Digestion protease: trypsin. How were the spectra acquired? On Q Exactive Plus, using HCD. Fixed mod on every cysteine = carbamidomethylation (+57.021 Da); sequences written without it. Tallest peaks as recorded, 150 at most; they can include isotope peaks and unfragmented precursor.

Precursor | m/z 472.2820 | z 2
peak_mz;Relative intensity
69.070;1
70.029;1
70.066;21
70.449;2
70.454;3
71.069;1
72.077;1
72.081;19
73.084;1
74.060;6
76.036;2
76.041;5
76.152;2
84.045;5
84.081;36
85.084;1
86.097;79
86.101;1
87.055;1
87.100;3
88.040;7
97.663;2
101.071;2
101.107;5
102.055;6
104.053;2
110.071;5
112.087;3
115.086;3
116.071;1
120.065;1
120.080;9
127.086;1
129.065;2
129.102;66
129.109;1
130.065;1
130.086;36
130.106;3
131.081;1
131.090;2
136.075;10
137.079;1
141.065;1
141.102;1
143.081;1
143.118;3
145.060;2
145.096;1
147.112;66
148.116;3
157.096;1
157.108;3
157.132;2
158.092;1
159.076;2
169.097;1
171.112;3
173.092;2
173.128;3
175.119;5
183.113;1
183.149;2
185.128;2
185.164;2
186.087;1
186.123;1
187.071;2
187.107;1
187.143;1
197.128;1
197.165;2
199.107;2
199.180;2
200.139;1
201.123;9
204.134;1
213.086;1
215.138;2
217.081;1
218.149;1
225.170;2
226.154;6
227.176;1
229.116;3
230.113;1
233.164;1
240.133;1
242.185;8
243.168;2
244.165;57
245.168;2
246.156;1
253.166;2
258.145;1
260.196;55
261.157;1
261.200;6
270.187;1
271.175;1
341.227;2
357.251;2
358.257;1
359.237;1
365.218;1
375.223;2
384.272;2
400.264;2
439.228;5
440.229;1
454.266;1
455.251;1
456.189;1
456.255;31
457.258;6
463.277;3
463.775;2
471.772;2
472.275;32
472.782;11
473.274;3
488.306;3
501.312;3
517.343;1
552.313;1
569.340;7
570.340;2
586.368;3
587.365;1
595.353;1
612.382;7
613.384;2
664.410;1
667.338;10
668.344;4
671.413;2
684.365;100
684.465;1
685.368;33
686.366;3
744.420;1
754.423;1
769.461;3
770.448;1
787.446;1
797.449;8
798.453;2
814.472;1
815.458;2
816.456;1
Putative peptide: RLADLDLK
ID confidence: confident, 98%
Elemental formula: C41H74N12O13 | Matched intensity: 65% | Bonds covered: 6 of 7 | Measured neutral mass: 942.549 Da
Fragment annotation: {"147.112": "y1", "260.196": "y2", "375.223": "y3", "488.306": "y4", "787.446": "y7", "341.227": "b3", "456.255": "b4", "569.340": "b5", "684.365": "b6", "797.449": "b7", "129.102": "y1-H2O", "130.086": "y1-NH3", "242.185": "y2-H2O", "243.168": "y2-NH3", "253.166": "b2-NH3", "439.228": "b4-NH3", "552.313": "b5-NH3", "667.338": "b6-NH3", "463.277": "precursor-H2O++", "157.132": "internal-LA-CO", "159.076": "internal-AD-CO", "185.128": "internal-LA", "187.071": "internal-AD", "201.123": "internal-DL-CO", "229.116": "internal-DL", "84.081": "immonium K-NH3", "86.097": "immonium L/I", "88.040": "immonium D", "101.107": "immonium K", "112.087": "immonium R-NH3", "85.084": "immonium K-NH3 M+1", "87.100": "immonium L/I M+1", "131.090": "y1-NH3 M+1", "148.116": "y1 M+1", "261.200": "y2 M+1", "440.229": "b4-NH3 M+1", "457.258": "b4 M+1", "463.775": "precursor-H2O++ M+1", "570.340": "b5 M+1", "668.344": "b6-NH3 M+1", "685.368": "b6 M+1", "686.366": "b6 M+2", "798.453": "b7 M+1"}